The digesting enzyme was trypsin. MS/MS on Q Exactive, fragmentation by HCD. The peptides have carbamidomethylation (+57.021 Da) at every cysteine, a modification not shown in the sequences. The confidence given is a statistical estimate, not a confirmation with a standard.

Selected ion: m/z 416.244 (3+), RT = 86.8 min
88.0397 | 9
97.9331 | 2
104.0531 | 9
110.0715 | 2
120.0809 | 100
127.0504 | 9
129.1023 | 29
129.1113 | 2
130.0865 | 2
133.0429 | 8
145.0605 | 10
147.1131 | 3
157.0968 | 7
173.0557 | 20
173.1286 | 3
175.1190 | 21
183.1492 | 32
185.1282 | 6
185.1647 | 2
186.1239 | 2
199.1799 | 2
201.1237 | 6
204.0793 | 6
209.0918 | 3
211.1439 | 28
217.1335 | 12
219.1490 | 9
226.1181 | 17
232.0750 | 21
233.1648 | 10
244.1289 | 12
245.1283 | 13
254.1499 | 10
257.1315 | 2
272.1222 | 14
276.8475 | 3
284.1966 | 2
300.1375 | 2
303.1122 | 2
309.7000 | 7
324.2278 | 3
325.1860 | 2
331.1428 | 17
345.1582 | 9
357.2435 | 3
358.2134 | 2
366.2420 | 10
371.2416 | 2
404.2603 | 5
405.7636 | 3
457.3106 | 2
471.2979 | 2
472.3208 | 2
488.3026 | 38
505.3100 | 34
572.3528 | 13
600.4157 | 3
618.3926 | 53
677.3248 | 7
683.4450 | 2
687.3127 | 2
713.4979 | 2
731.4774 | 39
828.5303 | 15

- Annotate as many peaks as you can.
  a1 88.0397; F immonium 120.0809; int GV-CO 129.1023; a2 145.0605; int GV 157.0968; b2 173.0557; y1 175.1190; int PL-CO 183.1492; int PL 211.1439; int FP-CO 217.1335; a3 244.1289; int FP 245.1283; b3 272.1222; y5++ 309.7000; int PLL 324.2278; int FPL 358.2134; y6++ 366.2420; y3 404.2603; y7-H2O++ 405.7636; int FPLL 471.2979; y8++ 488.3026; y4 505.3100; y5 618.3926; y6 731.4774; y7 828.5303

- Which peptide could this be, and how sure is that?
  1. DGVFPLLTTKR: 99%

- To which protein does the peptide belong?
  Thymidylate synthase (NEMVEDRAFT_v1g227987, A7RH38), residues 61 to 71.

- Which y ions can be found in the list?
  y1, y3, y4, y5, y6, y7 and y8.